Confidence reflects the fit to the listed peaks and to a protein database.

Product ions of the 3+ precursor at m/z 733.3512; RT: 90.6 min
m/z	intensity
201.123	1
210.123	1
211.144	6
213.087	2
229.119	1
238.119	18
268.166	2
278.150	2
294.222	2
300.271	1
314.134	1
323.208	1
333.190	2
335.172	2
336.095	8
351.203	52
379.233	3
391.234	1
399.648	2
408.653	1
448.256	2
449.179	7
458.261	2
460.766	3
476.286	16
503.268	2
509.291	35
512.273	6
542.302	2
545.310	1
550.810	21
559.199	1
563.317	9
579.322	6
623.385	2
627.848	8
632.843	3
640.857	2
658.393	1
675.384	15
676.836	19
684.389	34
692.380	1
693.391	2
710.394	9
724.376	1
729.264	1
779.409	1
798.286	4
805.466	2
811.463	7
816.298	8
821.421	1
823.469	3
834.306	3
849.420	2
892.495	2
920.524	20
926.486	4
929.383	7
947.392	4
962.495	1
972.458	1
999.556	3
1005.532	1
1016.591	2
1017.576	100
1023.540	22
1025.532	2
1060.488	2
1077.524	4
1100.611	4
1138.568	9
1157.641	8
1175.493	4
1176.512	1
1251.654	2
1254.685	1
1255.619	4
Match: R[+6.0201]GS[+79.9663]GDTSSLIDPDTSLSELR[+6.0201]
Reliability: fair
Close rivals: R[+6.0201]GSGDT[+79.9663]SSLIDPDTSLSELR[+6.0201] (speculative)
Too few site-determining ions to place the modification firmly.
Protein: Leucine-rich repeat flightless-interacting protein 2 (LRRFIP2, Q9Y608)
Taxon: Homo sapiens
Neutral mass: 2197.032 Da
Fragment assignments, assuming the first: 1023.540: y9; 1138.568: y10; 816.298: b8-H2O; 929.383: b9-H2O; 811.463: y7; 512.273: y9^2; 1175.493: b11; 947.392: b9; 926.486: y8; 1077.524: b11-H3PO4; 834.306: b8; 623.385: y5; 1060.488: b10; 503.268: y9-H2O^2; 693.391: y6-NH3; 1251.654: y11; 849.420: b9-H3PO4; 294.222: y2; 729.264: b7-H2O; 1005.532: y9-H2O; 962.495: b10-H3PO4; 408.653: b8-H2O^2; 559.199: b5

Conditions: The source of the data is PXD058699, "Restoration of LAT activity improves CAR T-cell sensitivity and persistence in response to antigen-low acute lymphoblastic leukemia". The sample was prepared from Homo sapiens. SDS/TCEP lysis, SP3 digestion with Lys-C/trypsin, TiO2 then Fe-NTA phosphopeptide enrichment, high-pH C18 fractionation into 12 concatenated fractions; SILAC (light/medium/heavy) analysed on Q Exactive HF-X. Sample conditions: strain: Jurkat (CD22BBz CAR clone) co-incubated with NALM6; material: cells; time: 15 min co-incubation; extract: phosphopeptides (TiO2 and Fe-NTA enrichment); fraction: high pH fraction 5. Peptides were produced with trypsin as the protease. MS/MS on Q Exactive HF-X, fragmentation by HCD.